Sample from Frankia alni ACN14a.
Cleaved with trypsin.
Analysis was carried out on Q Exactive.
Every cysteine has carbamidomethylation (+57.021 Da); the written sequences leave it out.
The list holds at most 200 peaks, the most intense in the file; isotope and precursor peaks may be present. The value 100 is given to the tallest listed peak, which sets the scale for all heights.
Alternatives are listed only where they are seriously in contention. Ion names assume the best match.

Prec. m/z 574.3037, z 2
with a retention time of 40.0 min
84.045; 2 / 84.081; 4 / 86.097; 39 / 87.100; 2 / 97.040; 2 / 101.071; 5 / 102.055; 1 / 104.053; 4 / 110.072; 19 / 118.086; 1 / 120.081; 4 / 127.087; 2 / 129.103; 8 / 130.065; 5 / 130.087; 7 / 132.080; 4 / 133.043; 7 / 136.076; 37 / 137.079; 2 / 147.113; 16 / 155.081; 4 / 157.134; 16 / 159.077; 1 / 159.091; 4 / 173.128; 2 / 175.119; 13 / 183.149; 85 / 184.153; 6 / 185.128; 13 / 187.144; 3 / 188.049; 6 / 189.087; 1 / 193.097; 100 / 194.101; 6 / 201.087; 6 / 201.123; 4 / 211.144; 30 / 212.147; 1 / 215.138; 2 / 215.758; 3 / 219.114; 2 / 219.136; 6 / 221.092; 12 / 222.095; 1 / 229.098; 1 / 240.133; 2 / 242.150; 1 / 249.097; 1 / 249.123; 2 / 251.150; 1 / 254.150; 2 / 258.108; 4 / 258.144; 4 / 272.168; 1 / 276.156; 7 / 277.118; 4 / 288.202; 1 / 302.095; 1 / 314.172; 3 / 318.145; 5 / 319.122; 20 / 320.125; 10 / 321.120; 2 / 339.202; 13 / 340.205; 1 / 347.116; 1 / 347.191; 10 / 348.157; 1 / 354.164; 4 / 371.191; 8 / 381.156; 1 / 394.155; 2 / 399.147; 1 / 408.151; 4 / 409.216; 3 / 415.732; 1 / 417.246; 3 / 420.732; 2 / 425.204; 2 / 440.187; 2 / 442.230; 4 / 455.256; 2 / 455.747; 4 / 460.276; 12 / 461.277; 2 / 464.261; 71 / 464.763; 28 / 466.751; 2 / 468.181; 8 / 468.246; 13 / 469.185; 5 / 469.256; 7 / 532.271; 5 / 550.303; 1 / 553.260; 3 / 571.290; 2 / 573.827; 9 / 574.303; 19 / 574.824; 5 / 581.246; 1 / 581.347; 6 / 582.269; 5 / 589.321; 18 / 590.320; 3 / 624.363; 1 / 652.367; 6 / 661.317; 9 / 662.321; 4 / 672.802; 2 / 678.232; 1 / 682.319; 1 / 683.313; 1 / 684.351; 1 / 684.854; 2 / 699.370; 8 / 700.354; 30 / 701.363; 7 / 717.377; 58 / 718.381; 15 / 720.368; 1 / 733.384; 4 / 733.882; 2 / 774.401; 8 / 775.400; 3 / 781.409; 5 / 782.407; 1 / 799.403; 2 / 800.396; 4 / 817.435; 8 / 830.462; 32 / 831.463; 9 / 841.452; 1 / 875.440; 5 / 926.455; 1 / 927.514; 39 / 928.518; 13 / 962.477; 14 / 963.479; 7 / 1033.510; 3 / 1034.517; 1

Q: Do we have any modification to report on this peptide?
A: Nope.

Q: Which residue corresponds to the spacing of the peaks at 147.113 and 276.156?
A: The gap is 129.043, which matches glutamate (E), residue mass 129.043.

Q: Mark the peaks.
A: 84.045 imm(E-H2O), 84.081 imm(K-NH3), 86.097 imm(L/I), 87.100 imm(L/I) M+1, 101.071 imm(Q), 102.055 imm(E), 129.103 y1-H2O, 130.087 y1-NH3, 136.076 imm(Y), 137.079 imm(Y) M+1, 147.113 y1, 183.149 internal PI-CO, 184.153 internal PI-CO M+1, 193.097 a2, 194.101 a2 M+1, 201.087 internal AE, 211.144 internal PI, 212.147 internal PI M+1, 221.092 b2, 222.095 b2 M+1, 242.150 internal IQ, 258.108 internal QE, 258.144 y2-H2O, 276.156 y2, 314.172 internal ELA, 318.145 b3, 339.202 internal PIQ, 340.205 internal PIQ M+1, 347.191 y3, 371.191 internal IQE, 415.732 y7^2, 442.230 internal QELA, 455.256 y8-H2O^2, 455.747 y8-NH3^2, 460.276 y4, 461.277 y4 M+1, 464.261 y8^2, 464.763 y8^2 M+1, 468.246 internal PIQE, 574.303 prec^2, 589.321 y5, 590.320 y5 M+1, 652.367 internal PIQELA, 699.370 y6-H2O, 700.354 y6-NH3, 701.363 y6-NH3 M+1, 717.377 y6, 718.381 y6 M+1, 830.462 y7, 831.463 y7 M+1, 927.514 y8, 928.518 y8 M+1

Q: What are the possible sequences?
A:
#1 GYPIQELAEK - very strong
Probably mixed in: LASTLEDLER [z=2] - 175.119 y1, 185.128 b2, 417.246 y3, 532.271 y4, 661.317 y5, 774.401 y6, 875.440 y7, 962.477 y8, 1033.510 y9